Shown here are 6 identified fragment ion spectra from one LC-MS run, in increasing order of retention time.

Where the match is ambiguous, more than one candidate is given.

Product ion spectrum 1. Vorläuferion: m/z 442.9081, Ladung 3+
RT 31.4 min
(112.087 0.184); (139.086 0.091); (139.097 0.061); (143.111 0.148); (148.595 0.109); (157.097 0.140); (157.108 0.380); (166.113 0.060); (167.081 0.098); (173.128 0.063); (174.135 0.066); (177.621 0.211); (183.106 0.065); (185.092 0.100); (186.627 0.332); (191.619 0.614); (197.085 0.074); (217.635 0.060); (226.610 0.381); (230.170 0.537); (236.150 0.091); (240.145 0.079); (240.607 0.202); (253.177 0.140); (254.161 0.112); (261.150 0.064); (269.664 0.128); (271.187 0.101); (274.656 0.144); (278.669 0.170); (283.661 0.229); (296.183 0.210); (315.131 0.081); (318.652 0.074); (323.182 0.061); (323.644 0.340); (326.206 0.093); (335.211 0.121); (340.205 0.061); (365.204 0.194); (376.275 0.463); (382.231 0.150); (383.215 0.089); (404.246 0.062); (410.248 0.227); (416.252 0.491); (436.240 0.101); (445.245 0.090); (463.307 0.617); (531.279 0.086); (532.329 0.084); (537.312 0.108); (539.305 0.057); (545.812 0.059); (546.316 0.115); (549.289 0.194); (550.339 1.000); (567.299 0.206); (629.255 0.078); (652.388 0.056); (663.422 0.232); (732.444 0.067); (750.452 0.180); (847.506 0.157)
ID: (+229.16)-TNTM(+15.99)NGSK(+229.16)
Probability correct: 90%
Monoisotopic mass: 1325.7015 Da
Precursor mass error: +0.7 ppm
Bond coverage: 3 of 7
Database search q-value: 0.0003
Observed mass: 1325.702 Da
Peak annotations:
ion	m/z
y1	376.275
y2	463.307
b3	546.316
whole tag	230.170

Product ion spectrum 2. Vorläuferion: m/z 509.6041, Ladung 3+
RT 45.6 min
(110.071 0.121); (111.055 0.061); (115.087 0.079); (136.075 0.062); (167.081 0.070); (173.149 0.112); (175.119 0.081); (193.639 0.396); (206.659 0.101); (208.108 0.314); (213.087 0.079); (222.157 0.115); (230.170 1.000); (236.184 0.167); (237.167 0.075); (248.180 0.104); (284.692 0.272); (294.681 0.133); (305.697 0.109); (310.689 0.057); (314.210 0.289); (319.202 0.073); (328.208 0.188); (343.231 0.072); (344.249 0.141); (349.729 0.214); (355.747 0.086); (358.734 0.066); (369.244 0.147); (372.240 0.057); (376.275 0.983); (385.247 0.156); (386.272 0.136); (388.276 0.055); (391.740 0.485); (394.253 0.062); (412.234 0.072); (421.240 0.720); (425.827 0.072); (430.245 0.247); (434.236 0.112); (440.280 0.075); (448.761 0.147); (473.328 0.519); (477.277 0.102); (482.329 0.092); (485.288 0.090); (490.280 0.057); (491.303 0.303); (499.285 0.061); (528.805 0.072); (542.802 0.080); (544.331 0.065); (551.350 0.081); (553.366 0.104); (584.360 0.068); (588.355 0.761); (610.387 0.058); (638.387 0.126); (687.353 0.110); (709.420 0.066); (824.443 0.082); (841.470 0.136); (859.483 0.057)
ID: (+229.16)-RIS(+79.97)SADPDK(+229.16)
Probability correct: 95%
Next best: (+229.16)-RISS(+79.97)ADPDK(+229.16) - 5%
Positional isomers that this scan does not fully resolve.
Monoisotopic mass: 1525.7907 Da
Precursor mass error: -0.2 ppm
Bond coverage: 4 of 8
Observed mass: 1525.790 Da
Peak annotations, taking the likeliest candidate:
ion	m/z
y1	376.275
y2	491.303
y3	588.355
y3²⁺	294.681
b1	386.272
b1²⁺	193.639
b2-NH3	482.329
b3-H3PO4²⁺	284.692
b4-H3PO4²⁺	328.208
b6-H3PO4	841.470
b6-H3PO4²⁺	421.240
whole tag	230.170

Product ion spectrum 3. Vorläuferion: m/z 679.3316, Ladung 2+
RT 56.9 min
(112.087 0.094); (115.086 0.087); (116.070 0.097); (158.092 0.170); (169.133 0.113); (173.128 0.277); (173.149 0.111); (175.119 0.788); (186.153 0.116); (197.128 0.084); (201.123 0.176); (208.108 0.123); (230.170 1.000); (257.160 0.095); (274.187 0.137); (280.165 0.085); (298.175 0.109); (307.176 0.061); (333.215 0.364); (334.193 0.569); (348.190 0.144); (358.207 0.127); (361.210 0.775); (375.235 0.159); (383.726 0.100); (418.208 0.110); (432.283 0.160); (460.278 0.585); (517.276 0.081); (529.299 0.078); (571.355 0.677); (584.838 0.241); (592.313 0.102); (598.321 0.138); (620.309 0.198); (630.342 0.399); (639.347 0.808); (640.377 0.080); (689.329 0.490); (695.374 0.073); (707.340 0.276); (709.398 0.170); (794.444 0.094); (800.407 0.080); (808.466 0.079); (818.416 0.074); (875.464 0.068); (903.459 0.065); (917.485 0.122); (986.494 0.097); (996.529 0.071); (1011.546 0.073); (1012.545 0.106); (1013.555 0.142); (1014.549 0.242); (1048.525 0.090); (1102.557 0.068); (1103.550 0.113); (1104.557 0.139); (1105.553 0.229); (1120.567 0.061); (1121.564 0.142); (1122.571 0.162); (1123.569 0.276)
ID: (+229.16)-MVC(+57.02)S(+79.97)PVTVR
Probability correct: 99%
Monoisotopic mass: 1356.6498 Da
Precursor mass error: -0.8 ppm
Bond coverage: 7 of 8
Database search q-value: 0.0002
Observed mass: 1356.649 Da
Peak annotations:
ion	m/z
y1	175.119
y2	274.187
y3	375.235
y5	571.355
b1	361.210
b2	460.278
b3	620.309
y1-NH3	158.092
y2-NH3	257.160
y3-NH3	358.207
y6-H3PO4	640.377
y7-H3PO4	800.407
b4-H3PO4	689.329
b7-H3PO4	986.494
a1	333.215
a2	432.283
a3	592.313
parent-H3PO4²⁺	630.342
int(PV-CO)	169.133
int(VT-CO)	173.128
int(PV)	197.128
int(VT)	201.123
int(PVT-H2O)	280.165
int(PVT)	298.175
imm. R-NH3	112.087
whole tag	230.170

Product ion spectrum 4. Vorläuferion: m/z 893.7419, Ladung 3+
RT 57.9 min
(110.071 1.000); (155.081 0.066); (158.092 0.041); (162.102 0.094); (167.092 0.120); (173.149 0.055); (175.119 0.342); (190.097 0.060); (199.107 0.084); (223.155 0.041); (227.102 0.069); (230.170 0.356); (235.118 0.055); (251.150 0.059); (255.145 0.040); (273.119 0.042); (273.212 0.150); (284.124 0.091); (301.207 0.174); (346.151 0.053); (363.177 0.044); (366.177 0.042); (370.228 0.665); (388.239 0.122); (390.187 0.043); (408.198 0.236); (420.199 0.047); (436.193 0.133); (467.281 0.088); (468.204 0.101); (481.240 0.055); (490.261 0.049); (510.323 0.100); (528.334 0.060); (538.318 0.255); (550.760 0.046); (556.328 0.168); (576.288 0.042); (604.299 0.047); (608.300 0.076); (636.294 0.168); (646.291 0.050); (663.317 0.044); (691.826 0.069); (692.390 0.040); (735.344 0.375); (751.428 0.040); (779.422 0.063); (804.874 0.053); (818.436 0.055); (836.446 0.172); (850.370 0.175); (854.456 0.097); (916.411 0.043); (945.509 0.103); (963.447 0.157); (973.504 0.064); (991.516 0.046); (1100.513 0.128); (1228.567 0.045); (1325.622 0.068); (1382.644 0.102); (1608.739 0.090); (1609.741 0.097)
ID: (+229.16)-AS(+79.97)PAPGSGHPEGPGAHLDMNSLDR
Probability correct: 99%
Monoisotopic mass: 2678.2111 Da
Precursor mass error: -2.7 ppm
Bond coverage: 14 of 23
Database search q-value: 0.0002
Observed mass: 2678.204 Da
Peak annotations:
ion	m/z
y1	175.119
y4	490.261
y5	604.299
y6	735.344
y7	850.370
y8	963.447
y9	1100.513
y9²⁺	550.760
y11	1228.567
y12	1325.622
y12²⁺	663.317
y13	1382.644
y13²⁺	691.826
y15	1608.739
y15²⁺	804.874
b1	301.207
b2	468.204
b4	636.294
y1-NH3	158.092
y2-NH3	273.119
b2-H3PO4	370.228
b3-H3PO4	467.281
b4-H3PO4	538.318
b6-H3PO4	692.390
b7-H3PO4	779.422
b8-H3PO4	836.446
b8-H2O	916.411
b9-H3PO4	973.504
a1	273.212
a4	608.300
int(PG)	155.081
int(PE-CO)	199.107
int(HL-CO)	223.155
int(PE)	227.102
int(HP)	235.118
int(HL)	251.150
int(PEG)	284.124
int(PGAH)	363.177
int(HLD)	366.177
int(PGSGH)	436.193
imm. H	110.071
whole tag	230.170
y15 M+1	1609.741

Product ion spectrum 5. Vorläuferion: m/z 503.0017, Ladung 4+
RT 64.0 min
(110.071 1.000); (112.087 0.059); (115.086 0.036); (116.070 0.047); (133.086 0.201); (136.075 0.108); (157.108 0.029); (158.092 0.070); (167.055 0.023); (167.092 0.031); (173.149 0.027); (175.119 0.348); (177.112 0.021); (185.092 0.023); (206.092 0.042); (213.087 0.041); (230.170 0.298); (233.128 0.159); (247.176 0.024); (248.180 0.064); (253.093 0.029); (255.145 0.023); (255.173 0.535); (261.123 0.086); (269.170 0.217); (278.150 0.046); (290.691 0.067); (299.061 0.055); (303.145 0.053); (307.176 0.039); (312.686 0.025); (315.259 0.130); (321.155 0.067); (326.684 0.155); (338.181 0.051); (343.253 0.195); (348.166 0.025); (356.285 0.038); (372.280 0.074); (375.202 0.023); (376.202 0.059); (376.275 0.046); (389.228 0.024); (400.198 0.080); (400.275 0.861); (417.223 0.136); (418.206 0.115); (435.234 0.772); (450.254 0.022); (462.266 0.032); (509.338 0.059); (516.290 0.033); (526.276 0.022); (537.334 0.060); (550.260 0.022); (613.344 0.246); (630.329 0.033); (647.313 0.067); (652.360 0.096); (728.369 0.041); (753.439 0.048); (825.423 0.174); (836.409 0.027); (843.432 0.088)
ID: (+229.16)-LGHDPYRLT(+79.97)PDPYR
Probability correct: 98%
Monoisotopic mass: 2007.9771 Da
Precursor mass error: +0.3 ppm
Bond coverage: 9 of 13
Observed mass: 2007.978 Da
Peak annotations:
ion	m/z
y1	175.119
y2	338.181
y3	435.234
y4	550.260
y5	647.313
b1	343.253
b2	400.275
b3	537.334
b3²⁺	269.170
b4	652.360
b4²⁺	326.684
b12²⁺	836.409
y1-H2O	157.108
y1-NH3	158.092
y2-NH3	321.155
y3-H2O	417.223
y3-NH3	418.206
y7-H3PO4	843.432
y10-H3PO4²⁺	630.329
b7-NH3²⁺	526.276
a1	315.259
a2	372.280
a3	509.338
int(DP-CO)	185.092
int(DP)	213.087
int(PY-CO)	233.128
int(HD)	253.093
int(PY)	261.123
imm. H	110.071
imm. R-NH3	112.087
imm. Y	136.075
whole tag	230.170

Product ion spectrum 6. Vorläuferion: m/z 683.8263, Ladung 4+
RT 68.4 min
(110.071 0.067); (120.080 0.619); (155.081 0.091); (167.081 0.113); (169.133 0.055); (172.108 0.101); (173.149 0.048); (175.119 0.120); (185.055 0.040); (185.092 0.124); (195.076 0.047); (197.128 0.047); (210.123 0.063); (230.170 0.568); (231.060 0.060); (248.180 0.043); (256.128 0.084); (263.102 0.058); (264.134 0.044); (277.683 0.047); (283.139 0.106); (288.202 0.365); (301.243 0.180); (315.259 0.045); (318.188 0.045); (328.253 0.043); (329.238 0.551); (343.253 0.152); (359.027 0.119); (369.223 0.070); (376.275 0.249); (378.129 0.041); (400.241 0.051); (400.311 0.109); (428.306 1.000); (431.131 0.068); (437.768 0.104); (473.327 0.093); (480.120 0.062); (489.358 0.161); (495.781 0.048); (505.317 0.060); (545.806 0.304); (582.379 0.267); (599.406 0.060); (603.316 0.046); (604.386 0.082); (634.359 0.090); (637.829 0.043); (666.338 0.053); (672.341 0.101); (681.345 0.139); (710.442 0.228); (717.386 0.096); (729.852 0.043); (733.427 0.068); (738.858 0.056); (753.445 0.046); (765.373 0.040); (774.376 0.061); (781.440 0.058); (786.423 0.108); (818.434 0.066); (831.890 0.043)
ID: (+229.16)-VVPGQFDDADSS(+79.97)DSENRDLK(+229.16)
Probability correct: 85%
Next best: (+229.16)-VVPGQFDDADS(+79.97)SDSENRDLK(+229.16) - 15%
Positional isomers that this scan does not fully resolve.
Monoisotopic mass: 2731.2744 Da
Precursor mass error: +0.6 ppm
Bond coverage: 10 of 19
Observed mass: 2731.276 Da
Peak annotations, taking the likeliest candidate:
ion	m/z
y1	376.275
y2	489.358
y3	604.386
y5²⁺	437.768
y7²⁺	545.806
y8²⁺	603.316
b1	329.238
b2	428.306
b4	582.379
b5	710.442
y9-H3PO4²⁺	637.829
y10-H3PO4²⁺	681.345
y11-H3PO4²⁺	738.858
y12-H3PO4²⁺	774.376
y13-H3PO4²⁺	831.890
a1	301.243
a2	400.311
int(PG)	155.081
int(VP-CO)	169.133
int(VP)	197.128
int(DD)	231.060
int(FD)	263.102
int(PGQ)	283.139
int(FDD)	378.129
imm. F	120.080
whole tag	230.170

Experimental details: The sample comes from Homo sapiens. Sample conditions: strain: HuCCT1; material: biliary tract cancer cells; extract: IMAC phosphopeptide enrichment. The peptides result from digestion with trypsin. Measured on Q Exactive.